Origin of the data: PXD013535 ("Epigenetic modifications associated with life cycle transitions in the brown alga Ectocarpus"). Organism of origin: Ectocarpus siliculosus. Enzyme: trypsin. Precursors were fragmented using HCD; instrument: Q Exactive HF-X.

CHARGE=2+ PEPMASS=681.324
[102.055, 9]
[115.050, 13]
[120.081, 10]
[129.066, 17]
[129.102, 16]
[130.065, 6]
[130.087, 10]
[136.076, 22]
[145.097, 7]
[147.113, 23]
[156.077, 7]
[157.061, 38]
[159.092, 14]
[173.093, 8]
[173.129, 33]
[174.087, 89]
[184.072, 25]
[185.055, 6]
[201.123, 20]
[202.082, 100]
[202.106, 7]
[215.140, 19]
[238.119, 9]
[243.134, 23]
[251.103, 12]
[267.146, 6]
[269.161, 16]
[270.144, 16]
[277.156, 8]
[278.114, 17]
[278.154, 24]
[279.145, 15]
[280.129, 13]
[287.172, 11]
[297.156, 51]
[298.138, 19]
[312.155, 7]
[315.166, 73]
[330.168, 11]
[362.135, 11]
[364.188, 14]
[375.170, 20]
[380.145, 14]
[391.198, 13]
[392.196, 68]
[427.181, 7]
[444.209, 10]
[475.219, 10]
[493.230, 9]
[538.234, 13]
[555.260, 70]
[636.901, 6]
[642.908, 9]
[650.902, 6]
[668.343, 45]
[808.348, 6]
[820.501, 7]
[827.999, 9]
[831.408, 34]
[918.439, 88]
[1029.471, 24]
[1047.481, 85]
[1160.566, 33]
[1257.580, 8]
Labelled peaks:
| m/z | ion |
|---|---|
| 102.06 | imm(E) |
| 129.10 | y1-H2O |
| 130.09 | y1-NH3 |
| 136.08 | imm(Y) |
| 147.11 | y1 |
| 173.13 | int. SL-CO |
| 174.09 | a2 |
| 184.07 | b2-H2O |
| 185.06 | b2-NH3 |
| 201.12 | int. SL |
| 202.08 | b2 |
| 215.14 | int. LE-CO |
| 243.13 | int. LE |
| 251.10 | int. SY |
| 277.16 | int. YL |
| 278.11 | int. YN |
| 278.15 | y2 |
| 287.17 | a3 |
| 297.16 | b3-H2O |
| 298.14 | b3-NH3 |
| 312.16 | int. SLE-H2O |
| 315.17 | b3 |
| 330.17 | int. SLE |
| 362.14 | int. ESY-H2O |
| 364.19 | int. SYL |
| 375.17 | y3-NH3 |
| 380.15 | int. ESY |
| 391.20 | int. LYN |
| 392.20 | y3 |
| 427.18 | b4-NH3 |
| 444.21 | b4 |
| 493.23 | int. LESY |
| 538.23 | y4-NH3 |
| 555.26 | y4 |
| 668.34 | y5 |
| 831.41 | y6 |
| 918.44 | y7 |
| 1029.47 | y8-H2O |
| 1047.48 | y8 |
| 1160.57 | y9 |
Interpretation: NSLESYLYNMK, probability 0.99
Share of listed intensity explained: 82% | Bonds covered: 9 of 10 | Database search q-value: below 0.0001 | Protein match: Molecular chaperones GRP78/BiP/KAR2, HSP70 superfamily (HSP, D7FQC8) | Measured neutral mass: 1360.633 Da